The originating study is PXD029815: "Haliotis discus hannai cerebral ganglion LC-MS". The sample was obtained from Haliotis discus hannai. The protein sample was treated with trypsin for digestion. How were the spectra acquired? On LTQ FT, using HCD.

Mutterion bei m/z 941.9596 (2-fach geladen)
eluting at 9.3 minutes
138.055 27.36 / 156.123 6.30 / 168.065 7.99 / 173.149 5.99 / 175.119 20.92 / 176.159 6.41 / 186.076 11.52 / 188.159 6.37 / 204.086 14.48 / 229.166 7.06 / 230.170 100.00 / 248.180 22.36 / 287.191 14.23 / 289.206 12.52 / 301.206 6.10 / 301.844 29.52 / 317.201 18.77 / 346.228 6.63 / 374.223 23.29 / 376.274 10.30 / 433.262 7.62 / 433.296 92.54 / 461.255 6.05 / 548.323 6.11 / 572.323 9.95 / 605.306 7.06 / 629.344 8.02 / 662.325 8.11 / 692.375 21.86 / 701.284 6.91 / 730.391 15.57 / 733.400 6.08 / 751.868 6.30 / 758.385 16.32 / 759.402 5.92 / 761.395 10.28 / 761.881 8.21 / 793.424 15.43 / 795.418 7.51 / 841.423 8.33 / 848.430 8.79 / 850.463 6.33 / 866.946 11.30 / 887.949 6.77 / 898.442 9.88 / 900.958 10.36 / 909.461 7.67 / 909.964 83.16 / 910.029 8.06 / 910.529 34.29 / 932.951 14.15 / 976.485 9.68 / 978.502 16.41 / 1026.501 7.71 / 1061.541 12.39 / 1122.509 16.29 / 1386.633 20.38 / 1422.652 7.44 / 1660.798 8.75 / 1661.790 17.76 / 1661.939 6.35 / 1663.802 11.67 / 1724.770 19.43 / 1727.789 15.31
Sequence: (tmt)-SGPTGEM(ox)GQTGSDGK(tmt) (90%)
Theoretical neutral mass: 1881.9144 Da; Precursor error: -5.2 ppm; Measured neutral mass: 1881.905 Da; Peptide ends: one end was not made by the enzyme; Residues whose order the peaks leave open: P3-T4, G8-Q9, G11-S12
Annotation:
mz,ion
376.274,y1
433.296,y2
548.323,y3
692.375,y5
793.424,y6
978.502,y8
317.201,b1
374.223,b2
572.323,b4
629.344,b5
758.385,b6
1061.541,y9-CH4SO
841.423,b7-CH4SO
898.442,b8-CH4SO
1026.501,b9-CH4SO
1386.633,b13-CH4SO
289.206,a1
346.228,a2
730.391,a6
909.964,p-CH4SO^2
932.951,p-H2O^2
230.170,whole tag